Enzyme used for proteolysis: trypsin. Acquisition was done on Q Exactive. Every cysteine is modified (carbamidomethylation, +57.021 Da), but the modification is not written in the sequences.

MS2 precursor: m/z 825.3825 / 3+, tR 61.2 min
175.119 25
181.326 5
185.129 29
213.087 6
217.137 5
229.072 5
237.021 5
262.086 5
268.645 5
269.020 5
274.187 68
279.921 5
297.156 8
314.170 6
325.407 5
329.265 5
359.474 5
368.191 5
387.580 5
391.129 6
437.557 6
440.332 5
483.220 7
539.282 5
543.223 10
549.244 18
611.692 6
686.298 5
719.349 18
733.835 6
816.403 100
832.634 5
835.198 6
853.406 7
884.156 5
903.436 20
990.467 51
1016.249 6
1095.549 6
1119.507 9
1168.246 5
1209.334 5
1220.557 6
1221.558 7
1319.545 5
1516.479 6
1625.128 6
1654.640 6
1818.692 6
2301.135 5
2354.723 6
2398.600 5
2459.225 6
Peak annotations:
175.12  y1+
274.19  y2+
549.24  y4+
719.35  y6+
816.40  y7+
903.44  y8+
990.47  y9+
1119.51  y10+
1220.56  y11+
185.13  b2+
314.17  b3+
539.28  b6+
853.41  b9+
262.09  int(CT)
297.16  int(PAQ)
368.19  int(PAQA)
391.13  int(CTE)
483.22  int(PAQAD)
543.22  int(PGICD)
1221.56  y11+ 13C
Leading candidate: AIEGPAQADIQCTESSPGICDVR [99%]
Elemental formula: C100H164N30O39S2
Calculated monoisotopic mass: 2473.1213 Da
Bond coverage: 13 of 22
Specificity: one end was not made by the enzyme
Order taken from the database: A1-I2, G4-A6, Q7-D9, I10-C12, G18-I19, C20-D21